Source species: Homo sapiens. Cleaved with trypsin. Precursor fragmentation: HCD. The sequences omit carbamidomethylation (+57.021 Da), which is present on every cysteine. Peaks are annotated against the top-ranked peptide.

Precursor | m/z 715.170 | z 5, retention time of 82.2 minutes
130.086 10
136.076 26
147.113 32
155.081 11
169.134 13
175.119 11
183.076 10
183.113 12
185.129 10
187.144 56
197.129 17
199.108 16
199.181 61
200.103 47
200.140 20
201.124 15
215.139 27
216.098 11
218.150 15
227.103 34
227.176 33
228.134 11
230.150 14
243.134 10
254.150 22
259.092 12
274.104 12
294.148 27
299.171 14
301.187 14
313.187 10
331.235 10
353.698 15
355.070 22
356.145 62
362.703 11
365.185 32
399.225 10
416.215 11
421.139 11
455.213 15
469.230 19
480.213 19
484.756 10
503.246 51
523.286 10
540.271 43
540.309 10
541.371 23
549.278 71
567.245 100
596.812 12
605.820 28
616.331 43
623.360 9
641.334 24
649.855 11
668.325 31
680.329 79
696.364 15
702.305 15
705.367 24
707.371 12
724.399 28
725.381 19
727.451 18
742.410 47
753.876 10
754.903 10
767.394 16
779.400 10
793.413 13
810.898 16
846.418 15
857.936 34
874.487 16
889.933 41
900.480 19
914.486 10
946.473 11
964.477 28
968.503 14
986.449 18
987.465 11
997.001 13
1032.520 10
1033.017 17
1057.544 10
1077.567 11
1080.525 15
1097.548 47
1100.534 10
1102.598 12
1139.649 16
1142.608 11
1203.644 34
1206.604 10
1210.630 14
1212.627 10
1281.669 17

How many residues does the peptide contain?
It has 34 residues.

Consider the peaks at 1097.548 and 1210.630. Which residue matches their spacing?
The residue matching the gap of 113.082 is leucine or isoleucine (L/I), residue mass 113.084.

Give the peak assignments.
147.113: y1 | 294.148: y2 | 365.185: y3 | 480.213: y4 | 567.245: y5 | 680.329: y6 | 793.413: y7 | 964.477: y9 | 1077.567: y10 | 1206.604: y11 | 753.876: y14^2 | 810.898: y15^2 | 846.418: y16^2 | 889.933: y17^2 | 946.473: y18^2 | 997.001: y19^2 | 1032.520: y20^2 | 216.098: b2 | 540.309: b5 | 742.410: b7 | 968.503: b9 | 484.756: b9^2 | 1097.548: b10 | 549.278: b10^2 | 1210.630: b11 | 605.820: b11^2 | 1281.669: b12 | 641.334: b12^2 | 705.367: b13^2 | 754.903: b14^2 | 130.086: y1-17 | 230.150: y2-64 | 301.187: y3-64 | 416.215: y4-64 | 503.246: y5-64 | 616.331: y6-64 | 900.480: y9-64 | 1142.608: y11-64 | 857.936: y17-64^2 | 523.286: b5-17 | 724.399: b7-18 | 725.381: b7-17 | 362.703: b7-18^2 | 1080.525: b10-17 | 540.271: b10-18^2 | 596.812: b11-18^2 | 696.364: b13-18^2 | 169.134: internal PV-28 | 183.113: internal VT-18 | 185.129: internal IA | 187.144: internal TI-28 | 197.129: internal PV | 199.108: internal TP | 199.181: internal II-28 | 200.103: internal AQ | 200.140: internal QV-28 | 201.124: internal VT | 215.139: internal TI | 227.103: internal PE | 227.176: internal II | 228.134: internal QV | 243.134: internal EI | 259.092: internal EE | 274.104: internal SDA | 299.171: internal AQV | 313.187: internal SKP | 356.145: internal PEE | 399.225: internal PVTT | 421.139: internal SDAM(ox) | 469.230: internal PEEI | 668.325: internal PEEIAQ | 1033.017: y20^2+i

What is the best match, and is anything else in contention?
* QSKPVTTPEEIAQVATISANGDKEIGNIISDAM(ox)K 0.99

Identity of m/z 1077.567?
Ion: y10. m/z: 1077.567. Corresponds to the last 10 residues (IGNIISDAMK), charge 1+.